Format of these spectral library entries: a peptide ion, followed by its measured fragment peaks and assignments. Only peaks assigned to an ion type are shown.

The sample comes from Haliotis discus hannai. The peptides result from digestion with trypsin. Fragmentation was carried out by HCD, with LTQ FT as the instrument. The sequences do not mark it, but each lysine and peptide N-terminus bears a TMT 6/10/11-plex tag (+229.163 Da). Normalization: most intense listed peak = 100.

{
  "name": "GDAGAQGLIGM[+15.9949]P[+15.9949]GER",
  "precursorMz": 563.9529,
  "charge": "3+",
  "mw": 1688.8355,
  "mzs": [143.118,158.092,159.076,171.076,171.112,175.119,186.087,187.071,200.103,230.170,287.191,300.119,361.182,402.218,445.259,457.203,473.255,474.230,502.281,530.276,557.266,573.318,601.313,614.288,621.265,678.286,701.376,727.372,729.371,758.396,769.366,786.393,791.370,840.455,871.481,897.477,899.478,961.474],
  "intensities": [5,5,2,5,3,33,5,3,4,35,4,7,3,24,3,30,17,48,4,100,7,26,53,84,4,34,6,53,23,4,6,73,16,7,9,21,16,3],
  "annotation": ["int. GL-CO","y1-NH3","int. DA-CO","int. P[+15.9949]G","int. GL","y1","int. QG","int. DA","int. AQ","cleaved tag","b1","int. P[+15.9949]GE","y3","b2","a3","y4-NH3","b3","y4","a4","b4","y5-CH4SO","a5","b5","y6-CH4SO","y5","y6","a6","y7-CH4SO","b6","a7","b7-NH3","b7","y7","y8-CH4SO","a8","y9-CH4SO","b8","y9"]
}
Reliability: fairly confident, 90%

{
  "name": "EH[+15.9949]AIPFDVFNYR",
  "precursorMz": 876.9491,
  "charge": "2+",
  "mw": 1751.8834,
  "mzs": [120.081,136.076,158.092,175.119,230.170,321.155,331.217,338.181,359.212,360.155,435.198,459.223,512.266,555.306,583.304,668.392,696.387,698.361,912.514,940.507,960.448,1055.534,1057.508,1154.601],
  "intensities": [25,27,6,25,100,6,5,5,7,19,6,4,6,8,10,28,34,45,3,3,3,22,17,6],
  "annotation": ["imm F","imm Y","y1-NH3","y1","cleaved tag","y2-NH3","a1","y2","b1","int. PFD","y3-NH3","int. PFDV","b2","a3","b3","a4","b4","y5","a6","b6","y7","b7","y8","b8"]
}
Reliability: fairly confident, 90%

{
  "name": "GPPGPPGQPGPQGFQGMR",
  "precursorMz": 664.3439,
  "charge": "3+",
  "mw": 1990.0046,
  "mzs": [120.081,158.092,175.119,230.170,287.191,384.244,510.323,538.318,695.328,789.438,823.385,917.497,920.440,977.461,1074.513],
  "intensities": [7,4,17,100,10,6,5,63,11,4,4,7,5,6,18],
  "annotation": ["imm F","y1-NH3","y1","cleaved tag","b1","b2","a4","b4","y6","b7","y7","b8","y8","y9","y10"]
}
Reliability: confident, 99%